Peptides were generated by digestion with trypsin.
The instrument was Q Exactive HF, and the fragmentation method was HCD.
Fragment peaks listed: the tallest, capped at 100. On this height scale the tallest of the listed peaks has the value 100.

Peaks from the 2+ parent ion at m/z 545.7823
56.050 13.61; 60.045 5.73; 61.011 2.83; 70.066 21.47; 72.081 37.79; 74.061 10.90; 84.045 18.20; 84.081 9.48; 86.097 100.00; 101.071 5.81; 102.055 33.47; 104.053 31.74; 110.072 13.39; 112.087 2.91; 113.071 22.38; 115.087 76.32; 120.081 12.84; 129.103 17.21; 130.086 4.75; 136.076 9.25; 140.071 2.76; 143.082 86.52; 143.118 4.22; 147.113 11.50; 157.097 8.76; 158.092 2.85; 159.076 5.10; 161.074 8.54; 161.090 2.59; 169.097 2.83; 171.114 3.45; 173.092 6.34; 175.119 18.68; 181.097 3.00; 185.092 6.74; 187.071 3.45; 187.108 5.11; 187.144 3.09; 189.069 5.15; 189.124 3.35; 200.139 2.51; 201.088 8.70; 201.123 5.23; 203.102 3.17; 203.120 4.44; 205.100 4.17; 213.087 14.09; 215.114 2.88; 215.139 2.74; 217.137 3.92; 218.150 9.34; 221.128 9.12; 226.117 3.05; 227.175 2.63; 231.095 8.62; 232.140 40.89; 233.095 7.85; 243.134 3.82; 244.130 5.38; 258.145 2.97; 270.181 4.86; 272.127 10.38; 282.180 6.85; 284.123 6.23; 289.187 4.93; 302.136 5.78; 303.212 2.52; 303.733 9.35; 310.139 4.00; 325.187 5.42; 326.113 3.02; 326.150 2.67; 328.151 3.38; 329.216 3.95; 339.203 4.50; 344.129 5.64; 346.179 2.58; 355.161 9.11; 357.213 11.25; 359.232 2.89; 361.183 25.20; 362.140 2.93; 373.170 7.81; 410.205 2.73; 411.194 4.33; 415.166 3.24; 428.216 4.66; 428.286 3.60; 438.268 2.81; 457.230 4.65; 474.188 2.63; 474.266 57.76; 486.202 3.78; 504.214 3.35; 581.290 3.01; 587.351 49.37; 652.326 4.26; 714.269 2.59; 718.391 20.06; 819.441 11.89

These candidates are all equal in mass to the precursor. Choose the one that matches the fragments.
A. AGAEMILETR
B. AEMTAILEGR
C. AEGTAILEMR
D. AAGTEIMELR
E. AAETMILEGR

Best fit: E
The counts of b and y ions that match are 1 for A, 7 for B, 2 for C, 2 for D and 11 for E.

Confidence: 99%
Ions assigned:
74.061 → T immonium
84.045 → E-18 immonium
86.097 → L/I immonium
102.055 → E immonium
104.053 → M immonium
112.087 → R-17 immonium
115.087 → a2
143.082 → b2
158.092 → y1-17
159.076 → int(EG-28)
173.092 → int(AE-28)
175.119 → y1
187.071 → int(EG)
201.088 → int(AE)
205.100 → int(TM-28)
215.114 → y2-17
215.139 → int(LE-28)
227.175 → int(IL)
232.140 → y2
233.095 → int(TM)
243.134 → int(LE)
244.130 → a3
272.127 → b3
284.123 → int(AET-18)
302.136 → int(AET)
344.129 → int(ETM-18)
346.179 → int(TMI)
355.161 → b4-18
361.183 → y3
362.140 → int(ETM)
373.170 → b4
474.266 → y4
486.202 → b5-18
504.214 → b5
587.351 → y5
718.391 → y6
819.441 → y7